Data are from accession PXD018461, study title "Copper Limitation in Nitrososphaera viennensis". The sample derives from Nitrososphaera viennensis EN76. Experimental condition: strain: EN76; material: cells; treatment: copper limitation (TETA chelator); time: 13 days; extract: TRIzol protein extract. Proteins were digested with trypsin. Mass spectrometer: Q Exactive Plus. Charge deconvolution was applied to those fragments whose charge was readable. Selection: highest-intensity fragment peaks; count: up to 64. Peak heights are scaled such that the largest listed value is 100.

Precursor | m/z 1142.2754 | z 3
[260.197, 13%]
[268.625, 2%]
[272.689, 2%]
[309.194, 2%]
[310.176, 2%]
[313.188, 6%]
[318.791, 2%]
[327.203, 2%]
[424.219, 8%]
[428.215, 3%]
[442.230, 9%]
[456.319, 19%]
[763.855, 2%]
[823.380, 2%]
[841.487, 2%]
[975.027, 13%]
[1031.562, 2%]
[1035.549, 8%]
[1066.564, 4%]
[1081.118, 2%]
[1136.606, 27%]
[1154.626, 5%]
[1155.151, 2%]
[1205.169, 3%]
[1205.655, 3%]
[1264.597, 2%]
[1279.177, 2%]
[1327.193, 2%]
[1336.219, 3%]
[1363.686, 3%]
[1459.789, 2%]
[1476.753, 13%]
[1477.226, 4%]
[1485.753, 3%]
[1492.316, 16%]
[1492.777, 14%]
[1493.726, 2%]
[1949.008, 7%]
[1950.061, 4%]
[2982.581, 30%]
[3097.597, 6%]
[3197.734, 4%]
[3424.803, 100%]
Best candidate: QVVDPSKDFTFVLPIGASAPRADATSPSNPVLK - 90%
Elemental formula: C154H246N40O48
Mass error: +0.2 ppm
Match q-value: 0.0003
Protein: Uncharacterized protein (NVIE_016740, A0A060HS03)
Protein positions: 1068-1100
Taxon: Nitrososphaera viennensis
Measured neutral mass: 3423.804 Da
Annotated peaks: 3424.803 = precursor; 1136.606 = precursor-NH3^3; 456.319 = y4; 1492.316 = y29^2; 975.027 = y20^2; 1476.753 = b13; 260.197 = y2; 442.230 = b4; 424.219 = b4-H2O; 1035.549 = b20^2; 1949.008 = y20; 313.188 = int(PSK); 1154.626 = y23^2; 3197.734 = y31; 1066.564 = y31^3; 1363.686 = b12; 1336.219 = y26^2; 428.215 = int(DPSK); 1205.169 = y24^2; 1081.118 = y22^2; 310.176 = b3-NH3; 327.203 = b3; 1031.562 = y21^2; 841.487 = y8; 1327.193 = b26-H2O^2; 1264.597 = b11; 309.194 = b3-H2O